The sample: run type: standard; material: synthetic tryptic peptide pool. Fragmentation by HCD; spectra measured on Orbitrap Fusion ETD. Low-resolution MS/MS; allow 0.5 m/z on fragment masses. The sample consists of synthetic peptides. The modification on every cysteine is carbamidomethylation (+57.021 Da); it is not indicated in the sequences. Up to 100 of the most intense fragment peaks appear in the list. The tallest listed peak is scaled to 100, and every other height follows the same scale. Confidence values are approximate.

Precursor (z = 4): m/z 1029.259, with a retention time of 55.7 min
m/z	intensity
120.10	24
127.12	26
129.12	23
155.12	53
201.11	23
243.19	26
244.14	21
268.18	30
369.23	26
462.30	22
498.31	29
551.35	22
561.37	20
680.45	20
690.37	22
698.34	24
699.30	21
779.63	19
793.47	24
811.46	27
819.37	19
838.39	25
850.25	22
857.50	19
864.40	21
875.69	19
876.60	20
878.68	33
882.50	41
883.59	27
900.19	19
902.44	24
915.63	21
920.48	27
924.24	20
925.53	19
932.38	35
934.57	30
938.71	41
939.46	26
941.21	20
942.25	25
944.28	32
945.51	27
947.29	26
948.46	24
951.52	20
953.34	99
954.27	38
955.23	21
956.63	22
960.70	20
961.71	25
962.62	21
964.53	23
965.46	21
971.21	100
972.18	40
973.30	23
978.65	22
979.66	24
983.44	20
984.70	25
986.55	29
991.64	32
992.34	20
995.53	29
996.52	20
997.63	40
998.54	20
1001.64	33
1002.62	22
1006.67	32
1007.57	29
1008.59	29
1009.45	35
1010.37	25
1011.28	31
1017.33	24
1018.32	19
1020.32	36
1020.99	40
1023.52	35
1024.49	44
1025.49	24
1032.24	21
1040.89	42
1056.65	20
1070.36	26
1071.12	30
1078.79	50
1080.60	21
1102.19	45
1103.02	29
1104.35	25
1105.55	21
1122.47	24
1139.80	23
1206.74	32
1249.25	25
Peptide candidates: {"GPLTEAELALFDPFSKEEGAAPSPTHVAELATM[Oxidation]EVESAR": "99%"}
Modifications: oxidation on M33
Formula: C180H281N45O63S
Monoisotopic mass: 4112.9889 Da
Cleavages seen: 18 of 38
Measured neutral mass: 4113.007 Da
Fragment ions: 971.21 y18^2, 953.34 y27^3, 155.12 b2, 1102.19 y31^3, 1040.89 y29^3, 938.71 y8, 882.50 b9, 1009.45 y9, 1006.67 y19^2, 991.64 y28^3, 268.18 b3, 995.53 b10, 498.31 b5, 883.59 b9 isotope, 920.48 y8-18, 811.46 b8, 369.23 b4, 127.12 a2, 1010.37 y9 isotope, 120.10 immonium F, 698.34 b7, 793.47 b8-18, 1122.47 y10, 462.30 y4, 551.35 b6-18, 690.37 y6, 864.40 b9-18, 680.45 b7-18, 996.52 b10 isotope, 561.37 y5, 819.37 y7-18